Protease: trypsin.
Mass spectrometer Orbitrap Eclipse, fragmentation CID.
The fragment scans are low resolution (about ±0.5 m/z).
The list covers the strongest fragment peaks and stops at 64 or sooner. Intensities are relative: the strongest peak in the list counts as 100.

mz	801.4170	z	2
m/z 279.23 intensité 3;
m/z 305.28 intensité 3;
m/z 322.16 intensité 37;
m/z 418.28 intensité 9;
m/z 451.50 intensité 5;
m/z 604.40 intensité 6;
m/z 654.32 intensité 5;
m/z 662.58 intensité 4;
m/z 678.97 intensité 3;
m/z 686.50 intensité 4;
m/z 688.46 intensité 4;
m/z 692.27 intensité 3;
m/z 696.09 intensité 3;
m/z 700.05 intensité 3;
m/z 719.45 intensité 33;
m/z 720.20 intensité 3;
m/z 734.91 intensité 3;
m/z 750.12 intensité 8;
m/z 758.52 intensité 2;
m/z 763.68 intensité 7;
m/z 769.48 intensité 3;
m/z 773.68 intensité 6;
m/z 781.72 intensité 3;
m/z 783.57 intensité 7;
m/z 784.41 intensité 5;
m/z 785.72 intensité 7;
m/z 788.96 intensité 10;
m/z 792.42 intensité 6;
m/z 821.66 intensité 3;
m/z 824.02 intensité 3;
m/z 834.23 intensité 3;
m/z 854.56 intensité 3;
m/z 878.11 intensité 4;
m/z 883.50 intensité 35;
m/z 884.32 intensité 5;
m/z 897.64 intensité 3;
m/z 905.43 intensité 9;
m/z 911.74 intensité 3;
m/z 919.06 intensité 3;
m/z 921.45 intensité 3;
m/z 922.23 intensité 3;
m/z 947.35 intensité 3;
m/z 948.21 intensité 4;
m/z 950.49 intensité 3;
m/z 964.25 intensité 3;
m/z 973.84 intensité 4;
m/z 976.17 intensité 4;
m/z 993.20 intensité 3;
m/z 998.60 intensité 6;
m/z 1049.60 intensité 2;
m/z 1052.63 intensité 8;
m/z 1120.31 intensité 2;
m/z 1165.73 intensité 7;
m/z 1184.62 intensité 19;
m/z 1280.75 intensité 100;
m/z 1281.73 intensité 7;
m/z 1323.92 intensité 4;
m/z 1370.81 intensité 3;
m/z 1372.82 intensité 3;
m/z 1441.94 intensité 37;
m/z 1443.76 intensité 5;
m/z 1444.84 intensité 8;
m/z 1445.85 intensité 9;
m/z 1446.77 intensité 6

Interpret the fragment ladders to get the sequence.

Converting the precursor at m/z 801.4170 (2+) to neutral mass gives 1600.819 Da.

y series, C-terminal end first, starting from the mass of water plus a proton (19.018):
y2 322.16: +303.14 = tentatively F + R, or M(+15.99) + R, order unknown
y? 883.50: +561.34 = tentatively E + K(+304.21), order unknown
y? 998.60: +115.10 = D
y? 1184.62: +186.02 = tentatively W, or A + D, or E + G, or S + V, order unknown
MH+ exceeds the last y ion by 417.21, corresponding to L/I with the terminal +304.21

The b-ion series, read from the N-terminus, with a start of 1.007 (one proton):
b1 418.28: +417.27 = L/I with the terminal +304.21
b? 604.40: +186.12 = tentatively W, or A + D, or E + G, or S + V, order unknown
b? 719.45: +115.05 = D
b? 905.43: +185.98 = W
b? 1052.63: +147.20 = F
b? 1165.73: +113.10 = L/I
b? 1280.75: +115.02 = D
Subtract the last b ion from the whole peptide (MH+, less water): 303.07 = tentatively F + R, or M(+15.99) + R, order unknown

Reading, N- to C-terminus: (tmtpro)-L(186.12 Da)DWFLD(303.14 Da) (unresolved stretches are given as masses). L stands for leucine or isoleucine, which have the same mass.

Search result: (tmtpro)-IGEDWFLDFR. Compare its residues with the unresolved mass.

GE accounts for the 186.12 gap (calc. 186.064).
FR accounts for the 303.14 gap (calc. 303.170).
Peptide mass: 1600.821 Da (calculated).

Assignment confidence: very high, 99%
Matched peaks:
| m/z | ion |
|---|---|
| 305.28 | y2-NH3 |
| 322.16 | y2 |
| 418.28 | b1 |
| 604.40 | b3 |
| 719.45 | b4 |
| 883.50 | y6 |
| 884.32 | y6 isotope |
| 905.43 | b5 |
| 998.60 | y7 |
| 1052.63 | b6 |
| 1165.73 | b7 |
| 1184.62 | y9 |
| 1280.75 | b8 |
| 1281.73 | b8 isotope |